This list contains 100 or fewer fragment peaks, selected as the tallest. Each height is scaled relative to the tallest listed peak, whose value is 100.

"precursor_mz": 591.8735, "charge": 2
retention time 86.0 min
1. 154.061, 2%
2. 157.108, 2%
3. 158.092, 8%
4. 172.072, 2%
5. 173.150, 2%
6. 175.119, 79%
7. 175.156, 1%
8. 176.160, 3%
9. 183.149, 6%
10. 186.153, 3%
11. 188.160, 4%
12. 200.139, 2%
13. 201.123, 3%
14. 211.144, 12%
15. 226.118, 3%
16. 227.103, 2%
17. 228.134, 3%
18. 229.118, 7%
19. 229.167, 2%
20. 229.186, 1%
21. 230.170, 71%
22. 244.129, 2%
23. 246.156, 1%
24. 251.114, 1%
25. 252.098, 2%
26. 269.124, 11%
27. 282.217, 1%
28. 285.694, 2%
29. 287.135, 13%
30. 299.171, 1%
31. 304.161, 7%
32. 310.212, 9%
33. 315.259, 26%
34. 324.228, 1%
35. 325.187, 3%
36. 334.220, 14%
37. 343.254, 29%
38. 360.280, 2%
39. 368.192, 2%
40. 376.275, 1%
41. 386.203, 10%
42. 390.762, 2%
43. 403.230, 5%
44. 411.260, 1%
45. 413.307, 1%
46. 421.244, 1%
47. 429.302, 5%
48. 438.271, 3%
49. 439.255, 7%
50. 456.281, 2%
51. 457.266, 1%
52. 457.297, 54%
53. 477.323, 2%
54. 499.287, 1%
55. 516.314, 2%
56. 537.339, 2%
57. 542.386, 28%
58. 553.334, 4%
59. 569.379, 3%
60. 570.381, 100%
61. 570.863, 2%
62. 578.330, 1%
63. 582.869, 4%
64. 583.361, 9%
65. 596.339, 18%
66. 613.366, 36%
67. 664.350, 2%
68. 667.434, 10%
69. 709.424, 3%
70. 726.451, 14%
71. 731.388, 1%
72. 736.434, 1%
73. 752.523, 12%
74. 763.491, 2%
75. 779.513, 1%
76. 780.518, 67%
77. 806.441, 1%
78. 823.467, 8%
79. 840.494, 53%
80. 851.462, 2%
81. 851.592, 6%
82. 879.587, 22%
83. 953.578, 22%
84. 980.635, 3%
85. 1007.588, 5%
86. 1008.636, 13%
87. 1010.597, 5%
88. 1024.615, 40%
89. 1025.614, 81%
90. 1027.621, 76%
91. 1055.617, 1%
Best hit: [+229.1629]-INLPLVER
Certainty: 99%
Modifications: a TMT 6/10/11-plex tag on the N-terminus; Calculated monoisotopic mass: 1181.7335 Da; Intensity explained: 70%; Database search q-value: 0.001; Observed mass: 1181.732 Da
Interpreted peaks: 175.119 y1; 304.161 y2; 403.230 y3; 516.314 y4; 613.366 y5; 726.451 y6; 840.494 y7; 343.254 b1; 457.297 b2; 570.381 b3; 667.434 b4; 780.518 b5; 879.587 b6; 1008.636 b7; 157.108 y1-H2O; 158.092 y1-NH3; 287.135 y2-NH3; 386.203 y3-NH3; 499.287 y4-NH3; 596.339 y5-NH3; 709.424 y6-NH3; 823.467 y7-NH3; 763.491 b5-NH3; 315.259 a1; 429.302 a2; 542.386 a3; 752.523 a5; 851.592 a6; 980.635 a7; 582.869 precursor-H2O^2; 583.361 precursor-NH3^2; 183.149 int. LP-CO; 200.139 int. NL-CO; 201.123 int. VE-CO; 211.144 int. LP; 228.134 int. NL; 229.118 int. VE; 310.212 int. PLV; 324.228 int. LPL; 325.187 int. NLP; 438.271 int. NLPL; 439.255 int. PLVE; 230.170 tag ion

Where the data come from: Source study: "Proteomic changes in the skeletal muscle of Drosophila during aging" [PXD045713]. Species of origin: Drosophila melanogaster. Sample details: run type: fraction series; strain: w1118; material: thorax (skeletal muscle), male; mixed conditions: age 1 week and 8 weeks; fraction: 3. The protease used was trypsin. Spectra from Orbitrap Fusion, fragmentation method HCD.